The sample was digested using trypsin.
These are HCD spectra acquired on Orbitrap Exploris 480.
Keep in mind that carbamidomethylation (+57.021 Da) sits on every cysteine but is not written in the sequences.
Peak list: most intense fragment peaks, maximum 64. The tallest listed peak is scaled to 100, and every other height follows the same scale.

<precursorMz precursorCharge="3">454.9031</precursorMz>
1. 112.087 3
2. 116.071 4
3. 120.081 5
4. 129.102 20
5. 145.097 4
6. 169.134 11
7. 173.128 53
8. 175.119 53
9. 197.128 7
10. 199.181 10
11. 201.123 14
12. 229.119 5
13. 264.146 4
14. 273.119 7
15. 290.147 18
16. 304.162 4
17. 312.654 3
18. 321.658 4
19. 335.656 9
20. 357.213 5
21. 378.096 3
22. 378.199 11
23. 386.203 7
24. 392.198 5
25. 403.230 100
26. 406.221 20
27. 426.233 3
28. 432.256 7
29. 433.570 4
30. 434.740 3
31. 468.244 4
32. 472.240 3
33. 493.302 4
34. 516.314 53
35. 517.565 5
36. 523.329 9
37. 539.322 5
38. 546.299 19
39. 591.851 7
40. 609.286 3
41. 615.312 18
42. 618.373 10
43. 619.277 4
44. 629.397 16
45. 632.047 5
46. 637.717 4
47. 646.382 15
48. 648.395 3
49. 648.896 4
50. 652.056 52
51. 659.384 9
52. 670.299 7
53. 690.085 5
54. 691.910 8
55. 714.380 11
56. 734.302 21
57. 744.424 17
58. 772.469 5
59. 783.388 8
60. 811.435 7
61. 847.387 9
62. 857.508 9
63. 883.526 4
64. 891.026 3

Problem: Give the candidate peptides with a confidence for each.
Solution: M[+15.9949]DDKLDLILDR, near certain

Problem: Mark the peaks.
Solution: {"y3": 403.23, "y1": 175.12, "y4": 516.31, "b6": 734.30, "y2": 290.15, "y6": 744.42, "y5": 629.40, "LD-CO internal": 201.12, "b7": 847.39, "y7": 857.51, "b7-CH4SO": 783.39, "y2-NH3": 273.12, "y3-NH3": 386.20, "b6-CH4SO": 670.30, "LD internal": 229.12, "DKL internal": 357.21, "y8(2+)": 493.30, "p-CH4SO(3+)": 433.57, "b5": 619.28, "b3": 378.10, "immonium R-NH3": 112.09, "DDKL internal": 472.24}
Probable co-eluting peptide: VPVFSFSK (2+), giving b2 197.13, y4 468.24, y5 615.31, y6 714.38, y7 811.44